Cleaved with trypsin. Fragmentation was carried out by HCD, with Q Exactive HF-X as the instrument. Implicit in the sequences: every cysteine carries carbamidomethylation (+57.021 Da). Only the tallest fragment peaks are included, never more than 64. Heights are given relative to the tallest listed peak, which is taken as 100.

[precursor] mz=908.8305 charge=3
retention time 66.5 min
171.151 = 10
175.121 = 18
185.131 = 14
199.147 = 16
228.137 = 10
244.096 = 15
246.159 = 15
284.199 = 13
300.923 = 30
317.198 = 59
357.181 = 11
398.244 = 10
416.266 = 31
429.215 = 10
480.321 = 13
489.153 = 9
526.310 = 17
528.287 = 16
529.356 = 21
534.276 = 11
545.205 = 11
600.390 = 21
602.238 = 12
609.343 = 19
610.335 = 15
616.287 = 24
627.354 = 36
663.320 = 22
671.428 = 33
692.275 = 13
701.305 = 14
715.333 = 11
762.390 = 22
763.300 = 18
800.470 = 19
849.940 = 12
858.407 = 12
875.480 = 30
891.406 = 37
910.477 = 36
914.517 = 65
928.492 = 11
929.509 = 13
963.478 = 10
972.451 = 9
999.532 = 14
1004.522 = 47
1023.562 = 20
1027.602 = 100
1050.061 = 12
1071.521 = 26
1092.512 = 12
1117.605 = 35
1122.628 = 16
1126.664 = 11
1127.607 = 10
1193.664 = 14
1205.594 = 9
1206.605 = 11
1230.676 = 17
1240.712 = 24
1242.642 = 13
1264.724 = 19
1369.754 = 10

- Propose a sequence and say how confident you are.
    VVAQQTPGFAGADLENVLNEAALVAAR [0.99]

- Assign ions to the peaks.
  1027.602 = y(10); 914.517 = y(9); 317.198 = y(3); 627.354 = b(6); 671.428 = y(7); 416.266 = y(4); 1240.712 = y(12); 600.390 = y(6); 529.356 = y(5); 800.470 = y(8); 609.343 = b(6)-H2O; 175.121 = y(1); 526.310 = b(5); 199.147 = b(2); 244.096 = internal-EN; 246.159 = y(2); 185.131 = internal-AL; 999.532 = b(10); 284.199 = internal-ALV; 928.492 = b(9); 357.181 = internal-LEN; 1126.664 = y(11); 1127.607 = b(12); 398.244 = b(4); 1369.754 = y(13); 171.151 = a(2); 228.137 = internal-LN; 429.215 = internal-AQQT

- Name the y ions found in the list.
  y1, y2, y3, y4, y5, y6, y7, y8, y9, y10, y11, y12 and y13.

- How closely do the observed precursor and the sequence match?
  The error is +16.7 ppm, given a calculated m/z of 908.8154.

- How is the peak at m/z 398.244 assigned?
  m/z 398.244, ion b(4), the first 4 residues (VVAQ), charge 1+.